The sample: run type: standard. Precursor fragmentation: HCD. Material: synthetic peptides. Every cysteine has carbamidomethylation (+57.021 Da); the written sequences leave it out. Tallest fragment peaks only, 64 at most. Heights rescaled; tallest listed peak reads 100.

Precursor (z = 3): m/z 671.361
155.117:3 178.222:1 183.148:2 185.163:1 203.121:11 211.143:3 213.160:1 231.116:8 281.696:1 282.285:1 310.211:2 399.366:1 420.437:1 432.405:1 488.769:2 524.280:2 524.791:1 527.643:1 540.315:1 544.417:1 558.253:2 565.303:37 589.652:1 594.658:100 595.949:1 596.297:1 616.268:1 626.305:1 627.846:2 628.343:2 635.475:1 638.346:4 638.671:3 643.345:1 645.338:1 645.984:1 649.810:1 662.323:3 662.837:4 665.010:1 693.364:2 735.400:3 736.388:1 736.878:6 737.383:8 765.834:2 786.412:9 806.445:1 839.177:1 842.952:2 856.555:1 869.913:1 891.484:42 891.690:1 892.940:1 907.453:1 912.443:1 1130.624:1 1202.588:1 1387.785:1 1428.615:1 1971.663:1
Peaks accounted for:
| m/z | ion |
|---|---|
| 594.66 | y16+++ |
| 891.48 | y16++ |
| 203.12 | a2+ |
| 786.41 | y14++ |
| 737.38 | y13++ 13C |
| 231.12 | b2+ |
| 736.88 | y13++ |
| 638.35 | y5+ |
| 735.40 | y6+ |
| 842.95 | y15++ |
| 628.34 | y11++ 13C |
| 627.85 | y11++ |
| 693.36 | y12++ |
| 310.21 | internal-PLV |
| 806.45 | y7+ |
| 540.32 | b5+ |
Proposed sequence: VMPLVSMPTHLAPYTQVK
Conf.: near certain
Chemical formula: C92H150N22O24S2; Bond coverage: 9 of 17; Neutral mass: 2011.061 Da; Order not shown by the fragments: V1-M2, P8-L11, Y14-K18